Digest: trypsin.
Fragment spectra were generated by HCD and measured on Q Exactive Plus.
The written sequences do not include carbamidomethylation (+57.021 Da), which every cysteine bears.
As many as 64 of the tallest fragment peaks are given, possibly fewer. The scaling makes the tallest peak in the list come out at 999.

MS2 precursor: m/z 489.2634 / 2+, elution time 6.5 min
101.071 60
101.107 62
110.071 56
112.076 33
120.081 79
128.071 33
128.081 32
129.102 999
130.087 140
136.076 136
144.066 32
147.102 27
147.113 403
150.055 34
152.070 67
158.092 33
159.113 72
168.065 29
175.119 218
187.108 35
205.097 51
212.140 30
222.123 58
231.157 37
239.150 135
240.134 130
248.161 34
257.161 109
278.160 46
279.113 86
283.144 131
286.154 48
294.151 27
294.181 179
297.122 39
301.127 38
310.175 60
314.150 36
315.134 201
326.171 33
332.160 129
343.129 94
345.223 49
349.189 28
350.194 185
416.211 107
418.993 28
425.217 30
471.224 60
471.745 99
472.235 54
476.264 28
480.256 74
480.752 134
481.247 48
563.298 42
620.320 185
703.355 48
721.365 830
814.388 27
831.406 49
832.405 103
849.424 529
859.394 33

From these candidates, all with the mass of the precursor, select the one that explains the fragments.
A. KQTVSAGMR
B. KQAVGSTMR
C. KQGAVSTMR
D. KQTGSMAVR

Answer: D

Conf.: 99%
Peak annotations: y1 +R at 175.119, y3 +AV at 345.223, y4 +M at 476.264, y5 +S at 563.298, y6 +G at 620.320, y7 +T at 721.365, y8 +Q at 849.424, y8(2+) at 425.217, b2 +KQ at 257.161, y1-17 at 158.092, y7-18 at 703.355, y8-18 at 831.406, y8-17 at 832.405, y8-18(2+) at 416.211, b2-18 at 239.150, b2-17 at 240.134, a1 at 101.107, precursor-18(2+) at 480.256, precursor-17(2+) at 480.752, imm Q at 101.071